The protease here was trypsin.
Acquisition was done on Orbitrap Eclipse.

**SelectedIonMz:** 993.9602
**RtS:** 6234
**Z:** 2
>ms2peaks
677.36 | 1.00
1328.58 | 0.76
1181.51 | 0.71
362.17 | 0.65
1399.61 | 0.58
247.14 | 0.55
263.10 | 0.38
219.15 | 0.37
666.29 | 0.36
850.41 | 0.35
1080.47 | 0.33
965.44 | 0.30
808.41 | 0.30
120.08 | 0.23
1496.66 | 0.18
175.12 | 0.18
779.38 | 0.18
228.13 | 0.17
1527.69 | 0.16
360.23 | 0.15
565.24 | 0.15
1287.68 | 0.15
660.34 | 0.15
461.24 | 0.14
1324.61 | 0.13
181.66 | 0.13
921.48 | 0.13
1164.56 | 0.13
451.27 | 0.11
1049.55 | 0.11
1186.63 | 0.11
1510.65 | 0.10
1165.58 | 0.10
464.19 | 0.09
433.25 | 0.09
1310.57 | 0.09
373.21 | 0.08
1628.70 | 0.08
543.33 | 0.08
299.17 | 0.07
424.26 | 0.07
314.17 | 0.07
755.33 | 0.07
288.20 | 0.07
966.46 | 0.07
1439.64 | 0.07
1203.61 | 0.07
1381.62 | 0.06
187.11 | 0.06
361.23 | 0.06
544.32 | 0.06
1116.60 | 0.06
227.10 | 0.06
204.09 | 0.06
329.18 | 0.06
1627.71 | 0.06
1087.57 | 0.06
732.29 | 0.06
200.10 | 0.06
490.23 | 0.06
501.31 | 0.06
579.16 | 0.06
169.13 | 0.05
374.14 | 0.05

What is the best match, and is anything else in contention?
VFIMGDC[Carbamidomethyl]DQLMPEYLR (prob. 99%)

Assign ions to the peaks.
Imm-F	120.08
y1	175.12
a2	219.15
b2	247.14
y2	288.20
b3	360.23
y3	451.27
y5-NH3	660.34
y5	677.36
y6	808.41
y7	921.48
y8	1049.55
b11	1310.57
y10	1324.61
y11	1439.64
y12	1496.66
y13	1627.71
y13 iso1	1628.70
Probable second peptide in the scan: FDVVQAFTDDALTTC[Carbamidomethyl]ER, 2+, precursor 994.46. Ions: b2 263.10, b3 362.17, b4 461.24, y3 464.19, y4 565.24, y5 666.29, y6 779.38, y7 850.41, y8 965.44, y9 1080.47, y10 1181.51, y11 1328.58, y12 1399.61, y13 1527.69